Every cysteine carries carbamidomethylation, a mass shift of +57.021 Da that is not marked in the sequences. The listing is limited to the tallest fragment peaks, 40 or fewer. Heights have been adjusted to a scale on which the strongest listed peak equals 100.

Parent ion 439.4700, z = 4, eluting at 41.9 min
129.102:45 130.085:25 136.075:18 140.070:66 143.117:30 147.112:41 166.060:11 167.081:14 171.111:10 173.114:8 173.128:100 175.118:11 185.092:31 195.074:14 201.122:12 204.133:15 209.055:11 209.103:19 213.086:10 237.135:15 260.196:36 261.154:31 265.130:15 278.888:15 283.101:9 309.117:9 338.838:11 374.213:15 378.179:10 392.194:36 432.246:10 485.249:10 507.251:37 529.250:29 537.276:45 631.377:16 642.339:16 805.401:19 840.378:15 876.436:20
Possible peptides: {"ETNQGLVHAYIHMGGK": 0.99}
Mods: none
Calculated monoisotopic mass: 1753.8570 Da
Mass error: -3.5 ppm
Matched intensity: 40%
Cleavages seen: 9 of 15
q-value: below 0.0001
From protein: Elongation factor Ts (tsf, A0A0K2GC36)
Location: 55-70
Species: Nitrospira moscoviensis
Measured neutral mass: 1753.851 Da
Residues whose order the peaks leave open: E1-V7
Assignments:
m/z 129.102: y1-H2O
m/z 130.085: y1-NH3
m/z 136.075: imm. Y
m/z 147.112: y1
m/z 204.133: y2
m/z 213.086: b2-H2O
m/z 261.154: y3
m/z 265.130: y5++
m/z 392.194: y4
m/z 485.249: internal HAYI
m/z 507.251: y9++
m/z 529.250: y5
m/z 642.339: y6
m/z 805.401: y7
m/z 876.436: y8

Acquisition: The sample is from Nitrospira moscoviensis. Sample conditions: run type: fraction series; strain: M-1; genome: NZ_CP011801.1; material: cells; medium: NOB mineral salts medium with nitrite; setting: membrane bioreactor, steady state; extract: soluble protein fraction, high pH reversed-phase fractionated; fraction: high pH fraction 8. Protease: trypsin. Measurements were performed with Q Exactive as the instrument.